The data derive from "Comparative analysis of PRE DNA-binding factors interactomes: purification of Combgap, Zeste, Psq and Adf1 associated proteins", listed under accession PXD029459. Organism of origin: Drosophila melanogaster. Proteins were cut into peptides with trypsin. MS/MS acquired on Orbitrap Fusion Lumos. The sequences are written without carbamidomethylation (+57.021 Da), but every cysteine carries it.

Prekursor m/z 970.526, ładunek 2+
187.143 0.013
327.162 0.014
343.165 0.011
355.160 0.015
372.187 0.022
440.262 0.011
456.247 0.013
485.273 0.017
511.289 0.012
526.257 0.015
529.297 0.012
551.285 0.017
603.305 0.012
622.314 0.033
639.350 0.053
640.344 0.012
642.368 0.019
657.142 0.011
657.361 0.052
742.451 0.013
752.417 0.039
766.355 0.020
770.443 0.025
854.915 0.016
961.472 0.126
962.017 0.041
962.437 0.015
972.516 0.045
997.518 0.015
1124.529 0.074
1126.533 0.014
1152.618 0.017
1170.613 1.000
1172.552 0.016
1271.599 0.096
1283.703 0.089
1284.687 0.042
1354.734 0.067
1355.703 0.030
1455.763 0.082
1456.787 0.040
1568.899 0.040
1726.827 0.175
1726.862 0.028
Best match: QSGVLTAIPTPGTDLAATAR
Match confidence: very likely
Mods: none; Calculated mass: 1939.0375 Da; Bonds covered: 6 of 19; Neutral mass: 1939.037 Da; Residues whose order the peaks leave open: Q1-V4, P9-T10, P11-R20
Annotation:
972.516,y10
1170.613,y12
1283.703,y13
1354.734,y14
1455.763,y15
372.187,b4
485.273,b5
657.361,b7
770.443,b8
1152.618,y12-H2O
355.160,b4-NH3
639.350,b7-H2O
752.417,b8-H2O
742.451,a8
962.017,precursor-NH3^2